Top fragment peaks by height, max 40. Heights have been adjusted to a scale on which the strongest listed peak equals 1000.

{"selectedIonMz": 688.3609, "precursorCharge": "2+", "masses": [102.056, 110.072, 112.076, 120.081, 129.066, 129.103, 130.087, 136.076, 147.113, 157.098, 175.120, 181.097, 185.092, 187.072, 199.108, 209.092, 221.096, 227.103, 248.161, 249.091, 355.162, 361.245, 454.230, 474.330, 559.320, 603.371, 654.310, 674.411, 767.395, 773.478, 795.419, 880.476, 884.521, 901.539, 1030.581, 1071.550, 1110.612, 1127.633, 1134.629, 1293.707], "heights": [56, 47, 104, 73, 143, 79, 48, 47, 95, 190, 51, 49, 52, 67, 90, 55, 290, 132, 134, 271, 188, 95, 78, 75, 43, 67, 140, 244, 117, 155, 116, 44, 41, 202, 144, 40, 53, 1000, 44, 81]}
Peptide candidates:
1. M(ox)TPEQVAEILTK: secure, 99%
Modifications: oxidation on M1; Error: +0.6 ppm; Protein match: P25-alpha (Tb04.2H8.1370, D6XFL0); Species: Trypanosoma brucei; Neutral mass: 1374.707 Da; Stretches of unproven order: M1-T2
Fragment annotation:
1127.633 → y10
221.096 → a2
249.091 → b2
674.411 → y6
901.539 → y8
355.162 → internal PEQ
773.478 → y7
1030.581 → y9
654.310 → internal PEQVAE
248.161 → y2
227.103 → internal PE
361.245 → y3
147.113 → y1
199.108 → internal TP
129.103 → y1-H2O
454.230 → internal PEQV
474.330 → y4
603.371 → y5
102.056 → immonium E
209.092 → internal PE-H2O
1110.612 → y10-NH3
185.092 → b2-CH4SO
181.097 → internal TP-H2O
130.087 → y1-NH3

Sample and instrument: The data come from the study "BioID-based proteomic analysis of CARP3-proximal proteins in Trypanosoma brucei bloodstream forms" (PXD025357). Origin (species): Trypanosoma brucei. Sample conditions: material: cells; time: bloodstream form. Digestion enzyme: trypsin. MS/MS acquired on Q Exactive. Processing: isotope clusters collapsed and converted to charge 1; other peaks left as measured.